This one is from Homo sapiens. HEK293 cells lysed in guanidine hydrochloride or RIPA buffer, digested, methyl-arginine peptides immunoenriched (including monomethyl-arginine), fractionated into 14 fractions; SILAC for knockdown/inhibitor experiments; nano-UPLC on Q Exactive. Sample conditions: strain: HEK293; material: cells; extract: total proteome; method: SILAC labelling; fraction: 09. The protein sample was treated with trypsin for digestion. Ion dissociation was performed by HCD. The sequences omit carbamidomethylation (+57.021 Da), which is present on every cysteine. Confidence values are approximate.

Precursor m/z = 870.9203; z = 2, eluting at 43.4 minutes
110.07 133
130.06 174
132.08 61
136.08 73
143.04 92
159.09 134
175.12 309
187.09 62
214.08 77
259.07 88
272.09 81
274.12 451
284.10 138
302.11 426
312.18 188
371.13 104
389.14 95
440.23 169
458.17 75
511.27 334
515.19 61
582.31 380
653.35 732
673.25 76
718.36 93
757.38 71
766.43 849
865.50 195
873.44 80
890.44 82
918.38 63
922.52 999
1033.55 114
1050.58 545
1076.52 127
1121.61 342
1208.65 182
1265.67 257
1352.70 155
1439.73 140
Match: DWSSGSAQGVIAAAQHR (confidence 99%)
Mods: none
Molecular formula: C73H113N25O25
Monoisotopic mass: 1739.8339 Da
Matched intensity: 86%
Bond coverage: 15 of 16
Neutral mass: 1739.826 Da
Residues whose order the peaks leave open: D1-W2
What each peak is: 175.12: y1, 312.18: y2, 440.23: y3, 511.27: y4, 582.31: y5, 653.35: y6, 766.43: y7, 865.50: y8, 922.52: y9, 1050.58: y10, 1121.61: y11, 1208.65: y12, 1265.67: y13, 1352.70: y14, 1439.73: y15, 302.11: b2, 389.14: b3, 1033.55: y10-NH3, 284.10: b2-H2O, 371.13: b3-H2O, 458.17: b4-H2O, 515.19: b5-H2O, 673.25: b7-H2O, 274.12: a2, 110.07: immonium H, 159.09: immonium W